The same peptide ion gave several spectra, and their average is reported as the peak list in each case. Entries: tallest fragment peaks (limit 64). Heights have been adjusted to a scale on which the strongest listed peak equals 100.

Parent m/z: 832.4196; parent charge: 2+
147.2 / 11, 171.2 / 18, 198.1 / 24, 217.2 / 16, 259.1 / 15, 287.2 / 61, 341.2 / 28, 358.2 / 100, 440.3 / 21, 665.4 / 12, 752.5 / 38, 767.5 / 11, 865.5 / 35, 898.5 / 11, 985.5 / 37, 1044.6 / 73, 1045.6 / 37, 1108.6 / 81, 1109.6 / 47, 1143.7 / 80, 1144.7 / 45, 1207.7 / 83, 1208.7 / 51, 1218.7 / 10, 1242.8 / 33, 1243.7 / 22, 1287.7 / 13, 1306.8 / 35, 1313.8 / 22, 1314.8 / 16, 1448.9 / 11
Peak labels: {"358.2": "b(4)", "1207.7": "y(10)", "1108.6": "y(9)", "287.2": "b(3)", "1208.7": "y(10) 13C", "1109.6": "y(9) 13C", "752.5": "y(6)", "865.5": "y(7)", "1306.8": "y(11)", "341.2": "b(4)-NH3", "198.1": "b(2)-H2O", "440.3": "b(5)-NH3", "259.1": "a(3) or y(2)-NH3", "665.4": "y(5)", "1448.9": "y(13)"}
Hits:
1. NTAAVVNELSM[Oxidation]EITR | 99%
Molecular formula: C68H118N20O26S; Theoretical neutral mass: 1662.8247 Da; Matched intensity: 59%; Order taken from the database: N1-T2, N7-E8, M11-R15

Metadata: In terms of species, the sample is from Zea mays. The fragments were produced by HCD. The fragment scans are low resolution (about ±0.5 m/z).